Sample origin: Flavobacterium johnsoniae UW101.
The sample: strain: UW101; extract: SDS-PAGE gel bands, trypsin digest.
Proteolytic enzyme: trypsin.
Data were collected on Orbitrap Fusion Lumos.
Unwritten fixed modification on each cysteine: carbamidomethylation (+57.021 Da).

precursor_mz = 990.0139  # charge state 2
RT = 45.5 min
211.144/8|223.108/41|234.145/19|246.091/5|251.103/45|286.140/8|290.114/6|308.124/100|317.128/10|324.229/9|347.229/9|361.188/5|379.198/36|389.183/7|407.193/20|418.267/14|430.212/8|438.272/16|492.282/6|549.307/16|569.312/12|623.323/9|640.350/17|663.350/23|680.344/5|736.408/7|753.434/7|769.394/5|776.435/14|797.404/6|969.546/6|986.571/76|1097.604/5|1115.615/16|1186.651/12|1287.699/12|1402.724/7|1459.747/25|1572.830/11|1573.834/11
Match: SYGVLGDTAEPLLNMAISK - secure
PTMs: none
Calculated monoisotopic mass: 1978.0081 Da
Precursor error: +2.6 ppm
Backbone bonds with an ion: 15 of 18
Protein match: Peptidase S41, subfamily S41A unassigned peptidases (Fjoh_0093, A5FNT1)
Position in protein: 425-443
Protein's organism: Flavobacterium johnsoniae
Stretches of unproven order: S1-Y2, P11-L12, S18-K19
Interpreted peaks: {"b3": 308.124, "y9": 986.571, "b2": 251.103, "a2": 223.108, "a4": 379.198, "y14": 1459.747, "y6": 663.350, "b4": 407.193, "y2": 234.145, "int(PLLNMA)": 640.350, "y10": 1115.615, "y5": 549.307, "int(PLLN)": 438.272, "y7": 776.435, "y4": 418.267, "y11": 1186.651, "int(PLLNM)": 569.312, "y12": 1287.699, "y15 isotope": 1573.834, "y15": 1572.830, "int(NMA)": 317.128, "int(PLL)": 324.229, "y3": 347.229, "int(LNMA)": 430.212, "int(PL)": 211.144, "int(LGD)": 286.140, "b4-H2O": 389.183, "y13": 1402.724, "y9-NH3": 969.546, "b3-H2O": 290.114, "int(NM)": 246.091, "y10-H2O": 1097.604}